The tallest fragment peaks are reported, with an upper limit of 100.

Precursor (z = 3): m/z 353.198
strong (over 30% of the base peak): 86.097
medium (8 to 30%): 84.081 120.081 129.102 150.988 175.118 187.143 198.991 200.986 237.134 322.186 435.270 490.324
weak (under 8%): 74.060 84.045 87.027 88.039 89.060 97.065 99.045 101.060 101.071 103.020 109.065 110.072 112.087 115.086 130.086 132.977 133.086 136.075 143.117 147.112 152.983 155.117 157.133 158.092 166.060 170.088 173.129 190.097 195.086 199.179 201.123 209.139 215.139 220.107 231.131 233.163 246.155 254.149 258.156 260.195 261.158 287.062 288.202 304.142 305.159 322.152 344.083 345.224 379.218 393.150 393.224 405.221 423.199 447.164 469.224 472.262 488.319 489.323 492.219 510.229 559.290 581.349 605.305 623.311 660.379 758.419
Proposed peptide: VHGESLIFR
ID confidence: almost certain, 99%
Next best: none
Modifications: none
Chemical formula: C48H76N14O13
Monoisotopic mass: 1056.5716 Da
Intensity explained: 53%
Cleavages seen: 6 of 8
Protein: Protein BCH2 (BCH2, P36122)
Neutral mass: 1056.572 Da
Order not fixed by the main ion series: V1-H2, G3-E4
Fragment assignments: 86.10 [imm. L/I] | 322.19 [y2] | 120.08 [imm. F] | 175.12 [y1] | 435.27 [y3] | 237.13 [b2] | 110.07 [imm. H] | 510.23 [b5] | 492.22 [b5-H2O] | 305.16 [y2-NH3] | 623.31 [b6] | 158.09 [y1-NH3] | 84.05 [imm. E-H2O] | 201.12 [internal-SL] | 605.31 [b6-H2O] | 233.16 [internal-IF-CO] | 423.20 [b4] | 209.14 [a2] | 195.09 [internal-HG] | 261.16 [internal-IF] | 112.09 [imm. R-NH3] | 173.13 [internal-SL-CO]

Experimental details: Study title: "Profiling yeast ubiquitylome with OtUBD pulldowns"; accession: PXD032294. Source species: Saccharomyces cerevisiae. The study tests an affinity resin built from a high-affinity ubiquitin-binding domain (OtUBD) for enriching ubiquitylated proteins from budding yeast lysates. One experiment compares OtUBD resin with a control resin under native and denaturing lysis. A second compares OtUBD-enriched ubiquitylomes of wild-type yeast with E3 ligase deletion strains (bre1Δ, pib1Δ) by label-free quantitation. Recorded for this sample: material: whole cell lysate, affinity pulldown eluate; medium: YPD; time: mid-exponential phase. Protease for the digest: trypsin. Mass spectrometer: Q Exactive.